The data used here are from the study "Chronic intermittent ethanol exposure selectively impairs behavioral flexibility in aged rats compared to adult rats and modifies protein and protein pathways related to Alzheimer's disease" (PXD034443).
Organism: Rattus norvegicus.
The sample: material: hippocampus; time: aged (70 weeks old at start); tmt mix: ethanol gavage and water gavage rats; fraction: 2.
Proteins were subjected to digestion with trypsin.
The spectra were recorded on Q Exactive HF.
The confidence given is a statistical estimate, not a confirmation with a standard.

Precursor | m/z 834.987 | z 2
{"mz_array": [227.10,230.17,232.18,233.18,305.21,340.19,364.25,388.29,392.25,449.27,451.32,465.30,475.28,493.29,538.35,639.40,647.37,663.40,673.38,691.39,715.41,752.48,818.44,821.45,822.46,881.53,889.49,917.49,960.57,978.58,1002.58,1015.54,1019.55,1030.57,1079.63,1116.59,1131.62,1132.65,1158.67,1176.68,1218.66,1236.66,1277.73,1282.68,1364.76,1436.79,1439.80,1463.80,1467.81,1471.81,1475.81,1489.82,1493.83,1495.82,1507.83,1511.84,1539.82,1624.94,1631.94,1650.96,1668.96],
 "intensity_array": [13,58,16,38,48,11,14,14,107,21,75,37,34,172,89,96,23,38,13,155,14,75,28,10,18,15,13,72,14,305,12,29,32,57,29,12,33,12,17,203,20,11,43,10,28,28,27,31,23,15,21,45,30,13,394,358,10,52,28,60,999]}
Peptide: (tmtpro)-STPTPELTSK(tmtpro) (prob. 99%)
PTMs: a TMTpro tag on the N-terminus and a TMTpro tag on K10 | Molecular formula: C61[13C]14H127N13[15N]4O24 | Explained intensity: 65% | Backbone bonds with an ion: 9 of 9 | Source protein: SH3-containing GRB2-like protein 3-interacting protein 1 (Sgip1, P0DJJ3) | Residues: 179-188 | Precursor neutral mass: 1667.959 Da | Order not fixed by the main ion series: none
Assigned peaks:
305.21	whole tag
340.19	internal PEL
364.25	a1
392.25	b1
451.32	y1
465.30	a2
475.28	b2-H2O
493.29	b2
538.35	y2
639.40	y3
663.40	a4
673.38	b4-H2O
691.39	b4
752.48	y4
881.53	y5
889.49	a6
917.49	b6
960.57	y6-H2O
978.58	y6
1002.58	a7
1030.57	b7
1079.63	y7
1131.62	b8
1158.67	y8-H2O
1176.68	y8
1218.66	b9
1277.73	y9
1668.96	precursor